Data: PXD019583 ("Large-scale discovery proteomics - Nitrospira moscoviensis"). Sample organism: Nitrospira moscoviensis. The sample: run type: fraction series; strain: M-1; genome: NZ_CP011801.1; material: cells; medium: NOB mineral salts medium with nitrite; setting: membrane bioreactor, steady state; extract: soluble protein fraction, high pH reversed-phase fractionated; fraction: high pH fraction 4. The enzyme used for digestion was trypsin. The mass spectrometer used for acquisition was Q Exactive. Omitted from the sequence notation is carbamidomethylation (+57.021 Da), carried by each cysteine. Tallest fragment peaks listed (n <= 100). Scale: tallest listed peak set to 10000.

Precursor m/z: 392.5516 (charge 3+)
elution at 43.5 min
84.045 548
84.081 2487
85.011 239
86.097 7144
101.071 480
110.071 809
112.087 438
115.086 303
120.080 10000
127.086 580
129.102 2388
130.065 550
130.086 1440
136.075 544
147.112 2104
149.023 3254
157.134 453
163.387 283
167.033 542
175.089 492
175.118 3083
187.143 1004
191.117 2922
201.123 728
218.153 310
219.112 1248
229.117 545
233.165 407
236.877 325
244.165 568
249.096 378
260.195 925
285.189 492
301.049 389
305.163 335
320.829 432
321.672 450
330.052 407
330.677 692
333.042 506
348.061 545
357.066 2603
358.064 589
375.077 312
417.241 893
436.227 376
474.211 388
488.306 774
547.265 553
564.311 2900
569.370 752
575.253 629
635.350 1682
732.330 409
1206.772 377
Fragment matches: [(147.112, "y1"), (260.195, "y2"), (187.143, "y3²⁺"), (488.306, "y4"), (474.211, "b4"), (575.253, "b5"), (129.102, "y1-H2O"), (130.086, "y1-NH3"), (175.089, "a2"), (547.265, "a5"), (84.081, "Imm-K-NH3"), (86.097, "Imm-L/I"), (112.087, "Imm-R-NH3")]
Best match: AMRDTLDIIK - high, 99%
Theoretical neutral mass: 1174.6380 Da; Share of listed intensity explained: 32%; Cleavages seen: 6 of 9; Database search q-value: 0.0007; Protein match: Phosphoenolpyruvate mutase (pepM, A0A0K2G853); Precursor neutral mass: 1174.633 Da; Residues whose order the peaks leave open: A1-D4